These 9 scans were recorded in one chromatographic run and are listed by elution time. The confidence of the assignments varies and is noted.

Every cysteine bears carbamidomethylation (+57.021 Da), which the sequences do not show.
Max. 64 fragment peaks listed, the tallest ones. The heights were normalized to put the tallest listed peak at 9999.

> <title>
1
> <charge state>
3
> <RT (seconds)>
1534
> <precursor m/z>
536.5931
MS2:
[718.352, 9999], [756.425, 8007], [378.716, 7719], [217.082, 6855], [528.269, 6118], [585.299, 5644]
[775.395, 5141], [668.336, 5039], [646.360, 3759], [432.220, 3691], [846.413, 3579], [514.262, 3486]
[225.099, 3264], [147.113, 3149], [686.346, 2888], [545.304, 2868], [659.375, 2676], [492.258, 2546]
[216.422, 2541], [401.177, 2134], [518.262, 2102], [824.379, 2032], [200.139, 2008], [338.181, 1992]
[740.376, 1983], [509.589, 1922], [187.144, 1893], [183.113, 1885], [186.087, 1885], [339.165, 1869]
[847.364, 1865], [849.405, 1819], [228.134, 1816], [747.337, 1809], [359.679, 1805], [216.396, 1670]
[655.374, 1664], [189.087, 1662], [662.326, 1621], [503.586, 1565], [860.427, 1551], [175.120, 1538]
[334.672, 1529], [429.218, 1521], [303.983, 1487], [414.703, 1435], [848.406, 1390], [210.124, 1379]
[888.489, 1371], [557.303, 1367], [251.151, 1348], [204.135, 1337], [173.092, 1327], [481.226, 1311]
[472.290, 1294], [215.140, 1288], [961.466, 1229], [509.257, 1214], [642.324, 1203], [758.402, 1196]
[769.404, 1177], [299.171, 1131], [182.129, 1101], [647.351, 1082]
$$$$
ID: RDEIATM(ox)ETINNGK - 99%
Molecular formula: C64H110N20O26S; Monoisotopic mass: 1606.7621 Da; Share of listed intensity explained: 24%; Backbone bonds with an ion: 9 of 13; Precursor neutral mass: 1606.757 Da
Peak assignments:
y1 +K	147.113
y2 +G	204.135
y4 +NN	432.220
y5 +I	545.304
y7 +ET	775.395
b3 +RDE	401.177
b4 +I	514.262
b5 +A	585.299
b6 +T	686.346
b6-H2O	668.336
b6-H2O(2+)	334.672
a5	557.303

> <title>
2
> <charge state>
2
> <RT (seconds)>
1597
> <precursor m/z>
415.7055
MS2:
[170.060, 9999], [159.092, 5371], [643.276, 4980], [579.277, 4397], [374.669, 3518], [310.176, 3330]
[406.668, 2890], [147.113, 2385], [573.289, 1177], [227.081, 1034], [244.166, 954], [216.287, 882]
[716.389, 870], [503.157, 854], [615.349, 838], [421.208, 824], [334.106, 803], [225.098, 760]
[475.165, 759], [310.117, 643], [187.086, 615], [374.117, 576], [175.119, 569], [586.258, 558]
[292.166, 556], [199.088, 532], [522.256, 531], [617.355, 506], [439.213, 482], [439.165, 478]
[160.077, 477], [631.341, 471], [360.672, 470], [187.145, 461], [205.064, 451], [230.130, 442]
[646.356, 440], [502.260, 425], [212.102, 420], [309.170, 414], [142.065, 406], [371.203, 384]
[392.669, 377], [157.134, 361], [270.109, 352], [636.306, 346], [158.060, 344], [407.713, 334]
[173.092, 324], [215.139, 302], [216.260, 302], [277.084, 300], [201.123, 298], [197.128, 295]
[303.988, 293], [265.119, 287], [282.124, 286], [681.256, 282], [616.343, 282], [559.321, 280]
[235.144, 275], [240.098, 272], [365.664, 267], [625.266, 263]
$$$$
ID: AWAEEPK - 90%
Molecular formula: C38H55N9O12; Monoisotopic mass: 829.3970 Da; Share of listed intensity explained: 17%; Backbone bonds with an ion: 4 of 6; Precursor neutral mass: 829.396 Da
Peak assignments:
y1 +K	147.113
y2 +P	244.166
y4 +EE	502.260
y5 +A	573.289
a2	230.130
imm(W)	159.092

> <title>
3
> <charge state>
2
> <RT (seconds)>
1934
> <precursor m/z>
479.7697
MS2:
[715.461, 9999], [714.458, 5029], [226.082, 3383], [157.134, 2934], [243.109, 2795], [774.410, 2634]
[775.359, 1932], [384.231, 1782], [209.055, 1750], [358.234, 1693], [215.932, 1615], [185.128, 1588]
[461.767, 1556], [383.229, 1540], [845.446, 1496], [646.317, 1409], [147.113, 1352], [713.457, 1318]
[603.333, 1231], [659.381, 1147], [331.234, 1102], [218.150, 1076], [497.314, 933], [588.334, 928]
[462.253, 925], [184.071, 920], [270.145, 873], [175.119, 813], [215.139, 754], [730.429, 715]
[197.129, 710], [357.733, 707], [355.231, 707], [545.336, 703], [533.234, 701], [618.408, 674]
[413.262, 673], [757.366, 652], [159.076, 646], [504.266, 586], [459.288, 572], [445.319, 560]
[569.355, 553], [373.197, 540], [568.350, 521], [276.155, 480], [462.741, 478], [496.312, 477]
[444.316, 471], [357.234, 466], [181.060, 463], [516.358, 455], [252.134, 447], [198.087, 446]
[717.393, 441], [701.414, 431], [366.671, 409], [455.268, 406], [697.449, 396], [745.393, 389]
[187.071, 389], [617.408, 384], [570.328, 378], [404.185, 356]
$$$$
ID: LADNGTVLR - 99%
Molecular formula: C40H71N13O14; Monoisotopic mass: 957.5243 Da; Share of listed intensity explained: 15%; Backbone bonds with an ion: 5 of 8; Precursor neutral mass: 957.525 Da
Peak assignments:
y1 +R	175.119
y5	545.336
y6 +N	659.381
y7 +D	774.410
y8 +A	845.446
b2 +LA	185.128
a2	157.134

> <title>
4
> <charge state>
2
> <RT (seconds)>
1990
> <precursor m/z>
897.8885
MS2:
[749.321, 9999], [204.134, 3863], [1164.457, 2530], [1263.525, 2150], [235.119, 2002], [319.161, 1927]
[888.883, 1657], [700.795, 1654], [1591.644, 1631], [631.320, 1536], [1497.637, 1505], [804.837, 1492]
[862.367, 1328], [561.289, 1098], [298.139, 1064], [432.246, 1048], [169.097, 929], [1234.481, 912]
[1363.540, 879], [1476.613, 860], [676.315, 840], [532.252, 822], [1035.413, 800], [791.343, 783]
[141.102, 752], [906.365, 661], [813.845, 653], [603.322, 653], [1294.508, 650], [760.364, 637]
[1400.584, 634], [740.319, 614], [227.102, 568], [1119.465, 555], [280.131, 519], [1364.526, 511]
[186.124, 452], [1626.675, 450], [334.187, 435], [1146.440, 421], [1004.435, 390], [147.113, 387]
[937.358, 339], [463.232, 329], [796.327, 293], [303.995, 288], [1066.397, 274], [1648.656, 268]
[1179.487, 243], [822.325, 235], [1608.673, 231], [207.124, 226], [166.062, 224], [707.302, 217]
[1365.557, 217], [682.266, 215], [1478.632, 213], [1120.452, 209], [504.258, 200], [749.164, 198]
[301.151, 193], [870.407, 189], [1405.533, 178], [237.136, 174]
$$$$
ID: APEPHVEEDDDELDGK - 99%
Molecular formula: C74H111N19O33; Monoisotopic mass: 1793.7592 Da; Share of listed intensity explained: 93%; Backbone bonds with an ion: 15 of 15; Precursor neutral mass: 1793.762 Da
Peak assignments:
y1 +K	147.113
y2 +G	204.134
y3 +D	319.161
y4 +L	432.246
y5 +E	561.289
y6 +D	676.315
y7 +D	791.343
y8 +D	906.365
y9 +E	1035.413
y10 +E	1164.457
y11 +V	1263.525
y12 +H	1400.584
y12(2+)	700.795
y13 +P	1497.637
y13(2+)	749.321
y14 +E	1626.675
y14(2+)	813.845
y15(2+) +P	862.367
b2 +AP	169.097
b3 +E	298.139
b5 +PH	532.252
b6 +V	631.320
b7 +E	760.364
b9 +ED	1004.435
b10 +D	1119.465
b11 +D	1234.481
b12 +E	1363.540
b12(2+)	682.266
b13 +L	1476.613
b14 +D	1591.644
b14(2+)	796.327
b15 +G	1648.656
y2-H2O	186.124
y3-H2O	301.151
y10-H2O	1146.440
y13-H2O(2+)	740.319
y14-H2O	1608.673
y14-H2O(2+)	804.837
b3-H2O	280.131
a2	141.102
a5	504.258
a6	603.322
p-H2O(2+)	888.883
PH-CO internal	207.124
PE internal	227.102
PH internal	235.119
HV internal	237.136
PHV internal	334.187
EPHV internal	463.232
PHVEED internal	707.302

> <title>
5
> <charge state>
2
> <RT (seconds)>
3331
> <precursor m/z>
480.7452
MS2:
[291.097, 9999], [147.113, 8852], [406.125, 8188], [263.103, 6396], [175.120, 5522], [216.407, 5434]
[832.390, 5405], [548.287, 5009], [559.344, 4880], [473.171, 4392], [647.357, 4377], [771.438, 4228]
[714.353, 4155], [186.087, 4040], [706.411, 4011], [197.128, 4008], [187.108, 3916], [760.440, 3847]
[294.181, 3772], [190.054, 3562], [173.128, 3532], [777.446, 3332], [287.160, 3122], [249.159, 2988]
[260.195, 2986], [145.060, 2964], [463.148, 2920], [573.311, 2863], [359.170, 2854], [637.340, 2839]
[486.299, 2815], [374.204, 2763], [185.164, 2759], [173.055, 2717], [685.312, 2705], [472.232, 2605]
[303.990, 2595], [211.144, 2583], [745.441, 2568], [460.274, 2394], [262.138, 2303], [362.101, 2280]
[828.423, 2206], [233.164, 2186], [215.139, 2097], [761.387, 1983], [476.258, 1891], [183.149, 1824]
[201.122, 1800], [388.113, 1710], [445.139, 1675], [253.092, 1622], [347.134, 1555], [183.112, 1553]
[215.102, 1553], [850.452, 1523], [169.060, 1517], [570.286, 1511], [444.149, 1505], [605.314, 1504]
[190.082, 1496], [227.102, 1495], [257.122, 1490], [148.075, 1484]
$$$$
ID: (ac)-M(ox)DGLLTPR - 55%; alternatively KFDEFFK - 20%; alternatively none of these - 25%
Different peptides fit this precursor.
Precursor neutral mass: 959.476 Da
Peak assignments for the first candidate:
y1 +R	175.120
y4 +LTP	486.299
y7 +DGL	771.438
b1 +(ac)-M(ox)	190.054
b3 +DG	362.101
p-NH3(2+)	472.232

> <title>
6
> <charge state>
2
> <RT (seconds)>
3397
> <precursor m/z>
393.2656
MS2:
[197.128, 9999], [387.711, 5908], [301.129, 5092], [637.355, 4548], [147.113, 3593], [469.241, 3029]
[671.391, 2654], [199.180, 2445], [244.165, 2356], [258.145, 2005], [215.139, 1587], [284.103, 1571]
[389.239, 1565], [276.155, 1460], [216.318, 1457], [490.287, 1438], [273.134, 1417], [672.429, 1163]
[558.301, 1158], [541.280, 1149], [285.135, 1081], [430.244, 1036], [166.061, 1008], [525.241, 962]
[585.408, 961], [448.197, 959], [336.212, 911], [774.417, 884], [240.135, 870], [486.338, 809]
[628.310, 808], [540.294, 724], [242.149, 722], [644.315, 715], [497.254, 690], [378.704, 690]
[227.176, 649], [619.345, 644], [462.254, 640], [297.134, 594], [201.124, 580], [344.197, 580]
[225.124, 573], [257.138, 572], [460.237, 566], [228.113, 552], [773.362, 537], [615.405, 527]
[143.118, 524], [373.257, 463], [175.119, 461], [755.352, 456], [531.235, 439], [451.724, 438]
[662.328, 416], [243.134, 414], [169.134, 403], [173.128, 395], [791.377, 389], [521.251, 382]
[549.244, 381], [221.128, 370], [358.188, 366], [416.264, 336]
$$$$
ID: LSVIVVR - 90%
Molecular formula: C36H68N10O9; Monoisotopic mass: 784.5171 Da; Share of listed intensity explained: 6%; Backbone bonds with an ion: 5 of 6; Precursor neutral mass: 784.517 Da
Peak assignments:
y1 +R	175.119
y3 +VV	373.257
y4 +I	486.338
y5 +V	585.408
y6 +S	672.429
b2 +LS	201.124
a2	173.128
Further peaks fit a co-eluting peptide: EIYHFTLEK (3+), giving y1 147.113, b2 243.134, y2 276.155, y3 389.239, y4 490.287, y5 637.355, y6 774.417, b6 791.377

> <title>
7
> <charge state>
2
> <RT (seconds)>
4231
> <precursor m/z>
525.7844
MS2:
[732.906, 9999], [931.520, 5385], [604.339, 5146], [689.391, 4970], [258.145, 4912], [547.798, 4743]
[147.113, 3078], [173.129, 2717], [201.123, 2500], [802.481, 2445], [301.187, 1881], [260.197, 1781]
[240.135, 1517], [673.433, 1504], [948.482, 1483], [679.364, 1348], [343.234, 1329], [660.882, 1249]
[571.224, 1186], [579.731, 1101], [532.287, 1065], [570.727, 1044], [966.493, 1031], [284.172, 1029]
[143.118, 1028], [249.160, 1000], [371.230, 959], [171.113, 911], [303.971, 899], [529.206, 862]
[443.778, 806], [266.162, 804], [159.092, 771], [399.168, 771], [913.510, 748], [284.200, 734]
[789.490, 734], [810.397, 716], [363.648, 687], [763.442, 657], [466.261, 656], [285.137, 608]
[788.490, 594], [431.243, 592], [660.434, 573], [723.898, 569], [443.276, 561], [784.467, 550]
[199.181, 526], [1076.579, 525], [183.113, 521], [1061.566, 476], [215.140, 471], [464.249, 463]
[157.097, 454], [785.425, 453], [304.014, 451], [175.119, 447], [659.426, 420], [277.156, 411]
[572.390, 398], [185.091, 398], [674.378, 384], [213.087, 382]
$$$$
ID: WTVSLYPGK - 90%
Molecular formula: C51H75N11O13; Monoisotopic mass: 1049.5546 Da; Share of listed intensity explained: 8%; Backbone bonds with an ion: 4 of 8; Precursor neutral mass: 1049.554 Da
Peak assignments:
y1 +K	147.113
y3 +PG	301.187
y4 +Y	464.249
y7 +VSL	763.442
imm(W)	159.092
Further peaks fit a co-eluting peptide: ISGLIYEETRGVLK (3+), giving b2 201.123, b3 258.145, y2 260.197, b4 371.230, y5 572.390, y6 673.433, y7 802.481, y8 931.520

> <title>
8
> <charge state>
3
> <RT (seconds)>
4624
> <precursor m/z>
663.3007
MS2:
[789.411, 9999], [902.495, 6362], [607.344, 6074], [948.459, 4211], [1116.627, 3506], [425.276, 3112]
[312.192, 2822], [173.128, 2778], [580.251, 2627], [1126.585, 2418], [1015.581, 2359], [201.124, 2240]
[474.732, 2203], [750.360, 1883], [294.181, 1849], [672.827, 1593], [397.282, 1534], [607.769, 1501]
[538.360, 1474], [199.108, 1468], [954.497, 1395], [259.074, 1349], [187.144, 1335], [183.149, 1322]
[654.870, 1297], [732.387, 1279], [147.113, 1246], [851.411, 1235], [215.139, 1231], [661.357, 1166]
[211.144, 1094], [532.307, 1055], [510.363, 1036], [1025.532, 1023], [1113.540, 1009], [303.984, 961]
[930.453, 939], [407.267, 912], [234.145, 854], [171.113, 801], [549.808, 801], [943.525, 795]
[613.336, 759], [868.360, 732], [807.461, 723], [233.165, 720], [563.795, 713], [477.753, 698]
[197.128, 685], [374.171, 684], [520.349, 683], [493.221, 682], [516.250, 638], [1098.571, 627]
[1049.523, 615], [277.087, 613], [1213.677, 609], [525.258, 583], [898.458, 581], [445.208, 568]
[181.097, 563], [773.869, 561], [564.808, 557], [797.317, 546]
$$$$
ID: EM(ox)FPFEAATPTGISASCR - 99%
Molecular formula: C85H130N22O29S2; Monoisotopic mass: 1986.8815 Da; Share of listed intensity explained: 19%; Backbone bonds with an ion: 9 of 17; Precursor neutral mass: 1986.880 Da
Peak assignments:
y4	493.221
y5 +S	580.251
y7 +GI	750.360
y8 +T	851.411
y9 +P	948.459
y9(2+)	474.732
y10 +T	1049.523
y10(2+)	525.258
b2 +EM(ox)	277.087
b6	797.317
b7 +A	868.360
y9-H2O	930.453
y10-H2O(2+)	516.250
y15-H2O(2+)	773.869
b2-H2O	259.074

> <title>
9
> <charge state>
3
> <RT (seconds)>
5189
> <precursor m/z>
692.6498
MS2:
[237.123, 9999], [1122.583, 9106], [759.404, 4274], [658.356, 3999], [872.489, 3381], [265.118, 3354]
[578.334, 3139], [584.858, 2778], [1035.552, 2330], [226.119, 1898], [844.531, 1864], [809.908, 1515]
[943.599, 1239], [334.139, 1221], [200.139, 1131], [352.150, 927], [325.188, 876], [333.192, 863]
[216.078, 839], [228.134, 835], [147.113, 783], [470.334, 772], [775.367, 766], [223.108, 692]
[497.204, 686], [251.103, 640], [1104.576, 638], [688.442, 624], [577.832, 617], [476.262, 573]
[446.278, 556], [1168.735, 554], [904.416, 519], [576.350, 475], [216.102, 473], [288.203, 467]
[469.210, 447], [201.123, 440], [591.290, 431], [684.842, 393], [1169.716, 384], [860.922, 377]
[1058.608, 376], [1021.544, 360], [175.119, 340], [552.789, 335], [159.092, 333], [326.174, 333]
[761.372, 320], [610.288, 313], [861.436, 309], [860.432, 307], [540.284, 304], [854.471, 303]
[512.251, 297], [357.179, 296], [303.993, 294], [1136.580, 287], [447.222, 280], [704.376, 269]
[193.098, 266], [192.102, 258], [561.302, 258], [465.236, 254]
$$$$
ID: SSTDWALFTYEGNSNDIR - 60%; alternatively none of these - 40%
Precursor neutral mass: 2074.928 Da
Peak assignments:
y1 +R	175.119
y2 +I	288.203
y7	775.367
y8 +E	904.416
imm(W)	159.092
Further peaks fit a co-eluting peptide: TNPQVGVAFPLIK (2+), giving y1 147.113, y4 470.334, y6 688.442, y8 844.531, y9 943.599

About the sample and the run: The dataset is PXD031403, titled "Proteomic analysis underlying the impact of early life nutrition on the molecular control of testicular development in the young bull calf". The sample under study is from Bos taurus. Holstein bull calves were fed a high or moderate plane of nutrition for the first 12 weeks of life. Testes parenchyma proteomes were compared to see how early life nutrition affects testicular development. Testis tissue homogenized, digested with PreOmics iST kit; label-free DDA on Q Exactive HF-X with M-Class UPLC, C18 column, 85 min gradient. Sample details: material: testes parenchyma. Digestion: trypsin. For these spectra the fragmentation method was HCD.